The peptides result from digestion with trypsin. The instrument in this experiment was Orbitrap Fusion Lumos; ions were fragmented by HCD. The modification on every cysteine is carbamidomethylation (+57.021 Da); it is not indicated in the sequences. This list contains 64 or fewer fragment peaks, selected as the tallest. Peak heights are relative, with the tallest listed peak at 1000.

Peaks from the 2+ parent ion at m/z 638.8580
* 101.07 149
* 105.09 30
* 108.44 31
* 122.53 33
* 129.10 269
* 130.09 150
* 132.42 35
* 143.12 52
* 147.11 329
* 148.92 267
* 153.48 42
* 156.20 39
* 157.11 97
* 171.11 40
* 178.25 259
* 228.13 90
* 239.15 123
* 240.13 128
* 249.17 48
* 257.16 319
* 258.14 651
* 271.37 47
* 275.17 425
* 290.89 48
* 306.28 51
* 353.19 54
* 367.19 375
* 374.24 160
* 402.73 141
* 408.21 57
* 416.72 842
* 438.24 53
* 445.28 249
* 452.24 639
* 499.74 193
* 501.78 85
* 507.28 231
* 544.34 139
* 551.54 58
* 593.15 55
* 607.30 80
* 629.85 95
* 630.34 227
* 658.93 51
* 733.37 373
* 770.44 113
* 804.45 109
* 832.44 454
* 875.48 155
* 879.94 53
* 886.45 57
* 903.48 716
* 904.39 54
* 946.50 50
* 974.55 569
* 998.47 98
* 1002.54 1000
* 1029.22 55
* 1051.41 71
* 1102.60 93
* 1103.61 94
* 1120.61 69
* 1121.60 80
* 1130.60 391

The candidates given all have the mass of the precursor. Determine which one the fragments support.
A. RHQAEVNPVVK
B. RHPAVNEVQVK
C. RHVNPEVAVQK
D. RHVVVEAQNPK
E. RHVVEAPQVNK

C, that is, RHVNPEVAVQK.

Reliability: high, 98%
Peak labels: {"101.07": "imm Q", "129.10": "y1-H2O+", "130.09": "y1-NH3+", "143.12": "internal VA-CO", "147.11": "y1+", "171.11": "internal VA", "228.13": "internal VQ", "257.16": "y2-H2O+", "258.14": "y2-NH3+", "275.17": "y2+", "367.19": "b6++", "374.24": "y3+", "408.21": "b7-NH3++", "416.72": "b7++", "445.28": "y4+", "452.24": "b8++", "501.78": "b9++", "507.28": "b4+", "544.34": "y5+", "629.85": "precursor-H2O++", "630.34": "precursor-NH3++", "733.37": "b6+", "770.44": "y7+", "804.45": "a7+", "832.44": "b7+", "875.48": "a8+", "886.45": "b8-NH3+", "903.48": "b8+", "974.55": "a9+", "1002.54": "b9+", "1102.60": "y10-H2O+", "1103.61": "y10-H2O+ iso1", "1120.61": "y10+", "1121.60": "y10+ iso1", "1130.60": "b10+"}